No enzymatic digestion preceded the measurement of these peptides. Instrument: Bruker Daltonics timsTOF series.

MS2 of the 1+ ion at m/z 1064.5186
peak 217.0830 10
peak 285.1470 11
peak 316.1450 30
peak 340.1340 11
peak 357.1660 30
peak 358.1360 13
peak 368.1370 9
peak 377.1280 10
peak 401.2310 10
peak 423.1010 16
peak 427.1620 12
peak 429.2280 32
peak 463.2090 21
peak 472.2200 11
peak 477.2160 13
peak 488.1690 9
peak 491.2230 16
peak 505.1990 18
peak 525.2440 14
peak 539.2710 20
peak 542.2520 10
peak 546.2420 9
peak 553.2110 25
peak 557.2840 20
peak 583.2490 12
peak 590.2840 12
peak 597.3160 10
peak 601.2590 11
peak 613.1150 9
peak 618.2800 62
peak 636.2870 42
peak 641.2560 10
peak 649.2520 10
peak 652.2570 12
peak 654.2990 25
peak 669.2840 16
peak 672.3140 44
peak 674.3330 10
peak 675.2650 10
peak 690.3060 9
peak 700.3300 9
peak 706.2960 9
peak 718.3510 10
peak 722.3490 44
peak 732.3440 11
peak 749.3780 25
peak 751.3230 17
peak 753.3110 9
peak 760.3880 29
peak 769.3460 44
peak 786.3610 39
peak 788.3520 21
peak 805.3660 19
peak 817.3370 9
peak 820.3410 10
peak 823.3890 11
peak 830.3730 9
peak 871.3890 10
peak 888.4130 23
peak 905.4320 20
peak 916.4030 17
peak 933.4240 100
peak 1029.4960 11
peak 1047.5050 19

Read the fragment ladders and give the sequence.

Precursor: m/z 1064.5186; charge: 1+; neutral mass: 1063.511 Da.

b ions: N-terminus first, starting mass one proton (1.007):
b2 217.0830: +216.0757 = a gap that fits C + L/I, or D + T, or E + S (order open)
b3 316.1450: +99.0620 = V
b4 429.2280: +113.0830 = L/I
b5 557.2840: +128.0560 = Q
b6 672.3140: +115.0300 = D
b7 786.3610: +114.0470 = N
b8 933.4240: +147.0630 = F
The gap from the last b ion to the whole peptide (MH+, less water) is 113.08, which corresponds to L/I

The steps fix {216.0757}VLQDNFL, where a mass stands for residues that they leave open. Leu and Ile weigh the same, so both are written L.

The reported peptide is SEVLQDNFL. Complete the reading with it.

Gap 216.0757 -> SE (216.075)
Total: 1063.519 Da calculated, 1063.511 Da from the precursor.

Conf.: almost certain
Labelled peaks: 217.0830: b2, 316.1450: b3, 358.1360: internal QDN, 401.2310: a4, 429.2280: b4, 491.2230: y4-NH3, 505.1990: internal QDNF, 539.2710: b5-H2O, 557.2840: b5, 618.2800: y5-H2O, 636.2870: y5, 654.2990: b6-H2O, 672.3140: b6, 732.3440: y6-NH3, 749.3780: y6, 769.3460: b7-NH3, 786.3610: b7, 905.4320: a8, 916.4030: b8-NH3, 933.4240: b8, 1047.5050: prec-NH3